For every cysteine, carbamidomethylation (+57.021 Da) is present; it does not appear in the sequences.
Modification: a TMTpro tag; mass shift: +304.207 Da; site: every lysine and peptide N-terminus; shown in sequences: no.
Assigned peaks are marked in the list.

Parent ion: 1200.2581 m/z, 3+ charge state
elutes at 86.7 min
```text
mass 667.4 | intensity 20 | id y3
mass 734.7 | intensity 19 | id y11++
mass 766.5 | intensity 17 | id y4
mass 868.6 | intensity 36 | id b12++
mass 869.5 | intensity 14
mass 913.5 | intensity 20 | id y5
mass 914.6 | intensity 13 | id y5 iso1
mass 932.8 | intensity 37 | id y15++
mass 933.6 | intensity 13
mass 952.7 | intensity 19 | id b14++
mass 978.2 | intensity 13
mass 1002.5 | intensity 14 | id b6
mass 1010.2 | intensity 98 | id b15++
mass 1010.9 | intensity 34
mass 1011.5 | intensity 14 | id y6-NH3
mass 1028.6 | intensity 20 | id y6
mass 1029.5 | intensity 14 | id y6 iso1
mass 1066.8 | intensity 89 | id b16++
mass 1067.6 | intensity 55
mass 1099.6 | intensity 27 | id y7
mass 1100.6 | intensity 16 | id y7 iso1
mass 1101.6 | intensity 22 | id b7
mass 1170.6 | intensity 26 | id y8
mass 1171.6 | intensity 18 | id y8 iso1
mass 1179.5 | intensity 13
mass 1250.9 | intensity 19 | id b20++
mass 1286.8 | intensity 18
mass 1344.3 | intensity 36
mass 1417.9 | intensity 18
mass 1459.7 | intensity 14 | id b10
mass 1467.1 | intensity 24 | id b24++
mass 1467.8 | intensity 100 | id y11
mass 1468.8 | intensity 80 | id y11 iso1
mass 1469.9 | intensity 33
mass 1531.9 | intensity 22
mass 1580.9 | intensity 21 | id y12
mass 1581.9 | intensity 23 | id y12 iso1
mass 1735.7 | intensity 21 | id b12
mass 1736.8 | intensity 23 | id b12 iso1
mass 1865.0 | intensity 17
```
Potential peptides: {"SHCIAEVENDEM[Oxidation]PADLPSLAADFVESK": "99%"}
Chemical formula: C142[13C]14H246N34[15N]4O54S2 | Precursor mass error: +1.7 ppm | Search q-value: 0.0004 | Stretches of unproven order: S1-E6, E8-D10, E11-M12, P13-A14, P17-L19, E25-K27

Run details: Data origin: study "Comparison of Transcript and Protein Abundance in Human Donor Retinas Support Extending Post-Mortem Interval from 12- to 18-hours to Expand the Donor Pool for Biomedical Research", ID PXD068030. Material from Homo sapiens was analysed. Experimental condition: material: retina (macular punch inferior to fovea); mixed in multiplex: post-mortem interval 12 h and 18 h, 7 donors; fraction: high pH fraction 22% acetonitrile. Proteolysis was carried out with trypsin. Fragmentation by CID; spectra measured on Orbitrap Eclipse. Expect fragment mass errors of up to 0.5 m/z.